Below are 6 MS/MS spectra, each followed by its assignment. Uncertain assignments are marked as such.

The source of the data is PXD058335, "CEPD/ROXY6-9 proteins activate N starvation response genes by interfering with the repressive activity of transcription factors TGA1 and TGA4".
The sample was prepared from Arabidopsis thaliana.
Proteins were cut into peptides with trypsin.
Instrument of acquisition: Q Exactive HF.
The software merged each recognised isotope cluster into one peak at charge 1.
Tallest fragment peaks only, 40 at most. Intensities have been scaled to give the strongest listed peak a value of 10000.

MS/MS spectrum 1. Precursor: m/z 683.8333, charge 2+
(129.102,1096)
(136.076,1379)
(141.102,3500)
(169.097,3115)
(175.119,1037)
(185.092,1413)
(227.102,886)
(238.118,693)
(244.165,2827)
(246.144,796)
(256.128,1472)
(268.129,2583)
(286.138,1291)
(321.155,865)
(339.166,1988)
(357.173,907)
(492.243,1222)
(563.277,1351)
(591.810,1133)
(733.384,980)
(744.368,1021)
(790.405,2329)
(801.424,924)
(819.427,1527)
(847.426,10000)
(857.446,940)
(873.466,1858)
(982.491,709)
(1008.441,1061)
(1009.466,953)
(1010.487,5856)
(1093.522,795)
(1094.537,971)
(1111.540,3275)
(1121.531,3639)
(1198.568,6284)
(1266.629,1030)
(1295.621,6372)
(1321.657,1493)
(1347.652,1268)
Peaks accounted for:
175.119  y1 +R
563.277  y5
733.384  y7 +GL
790.405  y8 +G
847.426  y9 +G
1010.487  y10 +Y
1111.540  y11 +T
1198.568  y12 +S
1295.621  y13 +P
169.097  b2 +AP
256.128  b3 +S
357.173  b4 +T
1093.522  y11-H2O
238.118  b3-H2O
339.166  b4-H2O
141.102  a2
185.092  internal PS
268.129  internal PST-H2O
286.138  internal PST
136.076  imm Y
Leading candidate: APSTYGGGLS(fo)VSSR
Conf.: 0.30
Could also be: APSTYGGGLSVS(fo)SR (0.30); APSTYGGGLSVSS(fo)R (0.30)
Protein match: Keratin, type I cytoskeletal 16 (KRT16, P08779)

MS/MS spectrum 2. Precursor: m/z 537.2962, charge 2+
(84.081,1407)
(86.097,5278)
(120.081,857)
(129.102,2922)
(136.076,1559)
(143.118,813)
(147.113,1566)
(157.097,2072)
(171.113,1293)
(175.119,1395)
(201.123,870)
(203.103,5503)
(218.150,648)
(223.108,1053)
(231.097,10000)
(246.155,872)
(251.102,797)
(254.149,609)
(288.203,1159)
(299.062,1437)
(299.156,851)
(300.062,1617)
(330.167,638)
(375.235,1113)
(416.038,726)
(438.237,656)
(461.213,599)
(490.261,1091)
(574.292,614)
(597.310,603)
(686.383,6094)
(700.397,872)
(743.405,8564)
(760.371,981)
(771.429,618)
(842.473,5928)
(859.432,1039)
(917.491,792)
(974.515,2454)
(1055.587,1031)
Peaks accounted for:
147.113  y1 +K
218.150  y2 +A
917.491  y9
974.515  y10 +G
157.097  b2 +VG
201.123  y2-NH3
129.102  a2
84.081  imm K-NH3
86.097  imm L/I
Leading candidate: VGSS(fo)EAALLAK
Conf.: 0.20
Could also be: VGS(fo)SEAALLAK (0.20)

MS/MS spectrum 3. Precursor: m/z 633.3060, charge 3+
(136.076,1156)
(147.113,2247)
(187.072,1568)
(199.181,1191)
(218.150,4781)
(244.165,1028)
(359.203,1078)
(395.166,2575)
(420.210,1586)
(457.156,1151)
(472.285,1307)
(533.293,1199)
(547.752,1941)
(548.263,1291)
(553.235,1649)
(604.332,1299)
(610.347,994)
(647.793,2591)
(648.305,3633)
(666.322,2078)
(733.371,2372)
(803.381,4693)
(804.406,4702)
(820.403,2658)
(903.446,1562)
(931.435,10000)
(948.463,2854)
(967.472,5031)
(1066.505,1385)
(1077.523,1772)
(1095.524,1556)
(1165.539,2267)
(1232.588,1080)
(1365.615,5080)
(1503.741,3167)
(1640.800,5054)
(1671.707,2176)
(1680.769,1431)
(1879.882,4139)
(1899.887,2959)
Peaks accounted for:
147.113  y1 +K
218.150  y2 +A
420.210  y4 +SD
533.293  y5 +L
604.332  y6 +A
733.371  y7 +E
804.406  y8 +A
967.472  y9 +Y
1095.524  y10 +Q
548.263  y10 2+
1232.588  y11 +H
1503.741  y14 +ASL
1640.800  y15 +H
187.072  b2 +(fo)-SA
395.166  b4 +AH
553.235  b6 +AS
666.322  b7 +L
803.381  b8 +H
931.435  b9 +Q
547.752  b10 2+ +Y
1165.539  b11 +A
647.793  b12 2+ +E
1365.615  b13 +A
1680.769  b16 +LSD
1077.523  y10-H2O
648.305  b7-H2O
903.446  a9
136.076  imm Y
Leading candidate: (fo)-SAAHASLHQYAEALSDAK
Conf.: 0.80
Could also be: S(fo)AAHASLHQYAEALSDAK (0.10)

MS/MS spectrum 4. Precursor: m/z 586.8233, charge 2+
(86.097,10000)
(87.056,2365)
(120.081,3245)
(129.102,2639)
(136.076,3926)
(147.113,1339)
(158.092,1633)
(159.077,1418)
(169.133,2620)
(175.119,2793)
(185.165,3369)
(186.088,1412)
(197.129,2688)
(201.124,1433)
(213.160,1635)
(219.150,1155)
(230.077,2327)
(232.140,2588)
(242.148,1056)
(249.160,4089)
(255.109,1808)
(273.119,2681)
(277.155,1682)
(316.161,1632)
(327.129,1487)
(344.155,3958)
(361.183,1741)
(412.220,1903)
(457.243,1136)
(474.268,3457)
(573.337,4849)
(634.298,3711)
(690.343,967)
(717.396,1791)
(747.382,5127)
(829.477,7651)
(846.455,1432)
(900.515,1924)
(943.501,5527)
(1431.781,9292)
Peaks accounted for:
175.119  y1 +R
232.140  y2 +G
361.183  y3 +E
474.268  y4 +L
573.337  y5 +V
829.477  y7 +LE(me)
900.515  y8 +A
159.077  b2 +GT
273.119  b3 +N
344.155  b4 +A
457.243  b5 +L
158.092  y1-NH3
255.109  b3-H2O
327.129  b4-NH3
316.161  a4
185.165  internal VL-CO
186.088  internal NA
213.160  internal VL
86.097  imm L/I
87.056  imm N
Leading candidate: GTNALE(me)VLEGR
Conf.: 0.90
Chemical formula: C49H85N15O18; Explained intensity: 51%; Residues the ladder does not order: G1-T2

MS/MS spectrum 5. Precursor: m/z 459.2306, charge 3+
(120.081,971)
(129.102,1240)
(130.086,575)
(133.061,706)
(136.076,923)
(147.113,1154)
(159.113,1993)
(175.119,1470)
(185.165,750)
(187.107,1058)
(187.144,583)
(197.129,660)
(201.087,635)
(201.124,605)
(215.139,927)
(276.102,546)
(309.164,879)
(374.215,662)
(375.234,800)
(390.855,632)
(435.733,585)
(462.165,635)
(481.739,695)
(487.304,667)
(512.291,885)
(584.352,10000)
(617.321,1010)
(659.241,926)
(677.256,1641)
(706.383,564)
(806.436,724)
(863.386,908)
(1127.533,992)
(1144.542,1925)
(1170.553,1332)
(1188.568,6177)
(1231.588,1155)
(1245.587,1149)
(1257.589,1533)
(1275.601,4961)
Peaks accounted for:
175.119  y1 +R
374.215  y3 +AQ
487.304  y4 +L
584.352  y5 +P
276.102  b2 +M(ox)Q
462.165  b4 +AD
677.256  b6 +NT
659.241  b6-H2O
Leading candidate: M(ox)QADNTLPLAQR via the M+2 peak
Conf.: 0.85
Chemical formula: C56H96N18O20S; Explained intensity: 29%; Residues the ladder does not order: M1-Q2, A3-D4, N5-T6, A10-Q11

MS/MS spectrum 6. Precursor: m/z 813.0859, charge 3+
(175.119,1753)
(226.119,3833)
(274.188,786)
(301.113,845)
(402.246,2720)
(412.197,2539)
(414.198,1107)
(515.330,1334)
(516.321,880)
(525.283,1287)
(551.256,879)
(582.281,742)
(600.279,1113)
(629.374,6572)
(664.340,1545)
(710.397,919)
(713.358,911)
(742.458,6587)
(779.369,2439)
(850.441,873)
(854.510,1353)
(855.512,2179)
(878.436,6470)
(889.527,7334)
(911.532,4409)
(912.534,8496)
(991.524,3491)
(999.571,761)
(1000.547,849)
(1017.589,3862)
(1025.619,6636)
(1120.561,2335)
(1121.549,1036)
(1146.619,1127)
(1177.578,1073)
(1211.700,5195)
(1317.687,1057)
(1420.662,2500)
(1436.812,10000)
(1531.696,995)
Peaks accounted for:
175.119  y1 +R
1177.578  y10
878.436  b8
991.524  b9 +L
Leading candidate: STSKYTID(-h2o)LPATEGSTLSWELR
Conf.: 0.25